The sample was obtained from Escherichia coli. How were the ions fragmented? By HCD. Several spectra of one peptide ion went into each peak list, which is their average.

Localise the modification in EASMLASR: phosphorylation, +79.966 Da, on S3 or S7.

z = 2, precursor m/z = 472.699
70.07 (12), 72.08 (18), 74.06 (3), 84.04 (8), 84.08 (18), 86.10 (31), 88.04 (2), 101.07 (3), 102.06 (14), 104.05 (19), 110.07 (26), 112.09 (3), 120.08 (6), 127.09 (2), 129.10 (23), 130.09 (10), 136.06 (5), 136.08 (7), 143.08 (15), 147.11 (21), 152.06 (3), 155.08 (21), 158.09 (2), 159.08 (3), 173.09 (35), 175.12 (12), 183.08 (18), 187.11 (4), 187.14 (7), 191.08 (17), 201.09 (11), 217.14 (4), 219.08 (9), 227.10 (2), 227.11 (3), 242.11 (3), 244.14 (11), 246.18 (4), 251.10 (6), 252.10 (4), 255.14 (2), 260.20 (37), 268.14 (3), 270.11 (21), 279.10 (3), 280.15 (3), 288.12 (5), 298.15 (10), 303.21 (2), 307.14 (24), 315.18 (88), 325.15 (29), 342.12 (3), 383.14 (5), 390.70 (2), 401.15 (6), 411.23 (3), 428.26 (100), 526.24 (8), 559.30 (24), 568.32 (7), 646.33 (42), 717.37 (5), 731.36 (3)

Site assignment: S7 (EASMLAS(+79.97)R). On the basis of b3 at 288.12, y2 at 342.12 and y4 at 526.24, the site that fits is S7, not S3.

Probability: 0.99
Ions assigned: 84.04 = immonium E-H2O, 86.10 = immonium L/I, 102.06 = a1, 104.05 = immonium M, 112.09 = immonium R-NH3, 158.09 = y1-NH3, 159.08 = int(AS), 173.09 = a2, 175.12 = y1, 183.08 = b2-H2O, 191.08 = int(SM-CO), 201.09 = b2, 219.08 = int(SM), 244.14 = y2-H3PO4, 270.11 = b3-H2O, 280.15 = y5-H3PO4++, 288.12 = b3, 315.18 = y3-H3PO4, 342.12 = y2, 401.15 = b4-H2O, 428.26 = y4-H3PO4, 526.24 = y4, 559.30 = y5-H3PO4, 646.33 = y6-H3PO4, 717.37 = y7-H3PO4